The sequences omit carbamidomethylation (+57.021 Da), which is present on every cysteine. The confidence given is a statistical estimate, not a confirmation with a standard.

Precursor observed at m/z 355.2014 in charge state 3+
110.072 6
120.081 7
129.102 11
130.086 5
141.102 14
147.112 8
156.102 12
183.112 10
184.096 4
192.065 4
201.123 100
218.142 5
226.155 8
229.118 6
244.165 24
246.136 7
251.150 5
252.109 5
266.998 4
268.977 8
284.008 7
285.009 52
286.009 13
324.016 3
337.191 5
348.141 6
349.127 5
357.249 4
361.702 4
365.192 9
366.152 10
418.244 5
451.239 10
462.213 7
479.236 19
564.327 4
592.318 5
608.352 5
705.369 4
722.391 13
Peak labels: {"147.112": "y1 +K", "244.165": "y2 +P", "357.249": "y3 +L", "608.352": "y5 +NH", "722.391": "y6 +N", "361.702": "y6²⁺", "418.244": "y7²⁺ +I", "229.118": "b2 +DI", "129.102": "y1-H2O", "130.086": "y1-NH3", "226.155": "y2-H2O", "705.369": "y6-NH3", "201.123": "a2", "251.150": "int HL", "252.109": "int NH", "365.192": "int NHL", "366.152": "int NNH", "479.236": "int INNH", "110.072": "immonium H"}
Peptide candidates:
1. DIINNHLPK (confidence 0.99)
Modified residues: none
Mass error: +0.2 ppm
Matched intensity: 57%
Bonds covered: 6 of 8
Protein: Probable imidazolonepropionase (AMDHD1, Q96NU7)
Protein positions: 206-214
Species: Homo sapiens
Neutral mass: 1062.582 Da
Residues whose order the peaks leave open: D1-I2, N5-H6

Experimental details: Biological source: Homo sapiens. Fragmentation mode: HCD.